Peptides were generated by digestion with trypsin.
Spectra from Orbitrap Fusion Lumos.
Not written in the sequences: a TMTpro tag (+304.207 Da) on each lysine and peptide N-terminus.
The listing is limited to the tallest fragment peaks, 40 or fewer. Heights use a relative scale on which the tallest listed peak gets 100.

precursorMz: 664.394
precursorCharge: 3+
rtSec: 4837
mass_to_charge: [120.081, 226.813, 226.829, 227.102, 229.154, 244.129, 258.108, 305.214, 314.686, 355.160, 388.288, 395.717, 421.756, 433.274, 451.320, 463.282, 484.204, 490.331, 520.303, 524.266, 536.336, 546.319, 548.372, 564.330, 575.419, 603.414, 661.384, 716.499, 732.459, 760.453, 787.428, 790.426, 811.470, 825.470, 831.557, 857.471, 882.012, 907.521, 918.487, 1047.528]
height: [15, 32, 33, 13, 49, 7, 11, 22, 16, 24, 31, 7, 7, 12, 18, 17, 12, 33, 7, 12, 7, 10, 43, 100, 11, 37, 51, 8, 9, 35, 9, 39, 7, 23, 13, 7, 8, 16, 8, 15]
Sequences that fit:
* SATPEQELGKLPL (99%)
Modifications: only the fixed ones | Chemical formula: C77[13C]14H153N17[15N]4O27 | Intensity explained: 61% | Cleavages seen: 9 of 12 | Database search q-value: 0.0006 | Order not shown by the fragments: S1-A2, G9-K10, P12-L13
Assigned peaks: {"227.102": "int PE", "229.154": "y2", "258.108": "int EQ", "305.214": "whole tag", "355.160": "int PEQ", "463.282": "b2", "484.204": "int PEQE", "490.331": "int GK", "536.336": "a3", "546.319": "b3-H2O", "564.330": "b3", "603.414": "int LGK", "661.384": "b4", "716.499": "int LGKL", "732.459": "int ELGK", "790.426": "b5", "825.470": "b10(2+)", "831.557": "y5", "882.012": "b11(2+)", "918.487": "b6", "1047.528": "b7"}